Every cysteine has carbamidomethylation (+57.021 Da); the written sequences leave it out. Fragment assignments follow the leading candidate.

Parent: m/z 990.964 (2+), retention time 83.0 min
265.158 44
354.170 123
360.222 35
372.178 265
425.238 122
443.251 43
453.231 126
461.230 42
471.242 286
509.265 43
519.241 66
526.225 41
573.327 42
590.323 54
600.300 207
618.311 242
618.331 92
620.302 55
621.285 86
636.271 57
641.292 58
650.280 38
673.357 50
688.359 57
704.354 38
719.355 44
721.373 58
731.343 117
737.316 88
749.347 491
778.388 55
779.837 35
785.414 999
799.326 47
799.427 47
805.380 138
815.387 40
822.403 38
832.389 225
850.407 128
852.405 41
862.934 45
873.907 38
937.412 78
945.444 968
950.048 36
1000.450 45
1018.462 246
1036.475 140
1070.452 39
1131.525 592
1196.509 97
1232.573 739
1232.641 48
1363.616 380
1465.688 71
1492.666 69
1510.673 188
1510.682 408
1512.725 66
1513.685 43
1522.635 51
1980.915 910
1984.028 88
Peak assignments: y5 = 573.327, y6 +D = 688.359, y7 +P = 785.414, y8 +C = 945.444, y9 +W = 1131.525, y10 +T = 1232.573, y11 +M = 1363.616, y12 +F = 1510.682, y13^2+ +V = 805.380, b3 +EEL = 372.178, b4 +V = 471.242, b5 +F = 618.311, b6 +M = 749.347, b7 +T = 850.407, b8 +W = 1036.475, b9 +C = 1196.509, b12 +PDN = 1522.635, y12-H2O = 1492.666, b3-H2O = 354.170, b4-H2O = 453.231, b5-H2O = 600.300, b6-H2O = 731.343, b7-H2O = 832.389, b8-H2O = 1018.462, a4 = 443.251, a7 = 822.403, precursor = 1980.915, internal-PDNAQ = 526.225
Sequence: EELVFMTWCPDNAQIK
Confidence in the match: near certain, 99%
Next best: n/a
Molecular formula: C88H133N21O27S2
Share of listed intensity explained: 79%
Neutral mass: 1979.913 Da

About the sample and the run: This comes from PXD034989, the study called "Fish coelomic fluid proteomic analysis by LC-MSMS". Digestion protease: trypsin. The mass spectrometer was timsTOF Pro.